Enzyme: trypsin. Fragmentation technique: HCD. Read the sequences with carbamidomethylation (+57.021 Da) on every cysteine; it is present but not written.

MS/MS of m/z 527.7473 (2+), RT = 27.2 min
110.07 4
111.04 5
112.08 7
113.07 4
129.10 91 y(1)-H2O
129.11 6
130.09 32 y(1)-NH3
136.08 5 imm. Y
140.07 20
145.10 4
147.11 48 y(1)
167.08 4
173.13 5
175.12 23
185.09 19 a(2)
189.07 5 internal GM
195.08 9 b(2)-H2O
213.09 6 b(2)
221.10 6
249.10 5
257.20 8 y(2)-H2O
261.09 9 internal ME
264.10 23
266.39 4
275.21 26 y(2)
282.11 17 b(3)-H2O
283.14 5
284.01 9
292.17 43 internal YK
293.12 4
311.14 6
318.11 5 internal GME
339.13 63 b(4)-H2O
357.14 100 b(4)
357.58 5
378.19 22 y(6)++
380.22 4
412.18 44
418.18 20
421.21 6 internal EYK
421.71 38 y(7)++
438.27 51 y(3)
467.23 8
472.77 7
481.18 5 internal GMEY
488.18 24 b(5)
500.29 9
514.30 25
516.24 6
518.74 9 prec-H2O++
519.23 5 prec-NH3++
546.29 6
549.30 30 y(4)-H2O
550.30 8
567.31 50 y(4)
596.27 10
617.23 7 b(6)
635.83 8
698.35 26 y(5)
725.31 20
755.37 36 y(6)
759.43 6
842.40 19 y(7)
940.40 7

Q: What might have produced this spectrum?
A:
* [Gln->pyro-Glu]-QTSGMEYKK, very high, 99%

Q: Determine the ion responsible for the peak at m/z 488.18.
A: m/z 488.18 = b(5); the first 5 residues (QTSGM), charge 1+.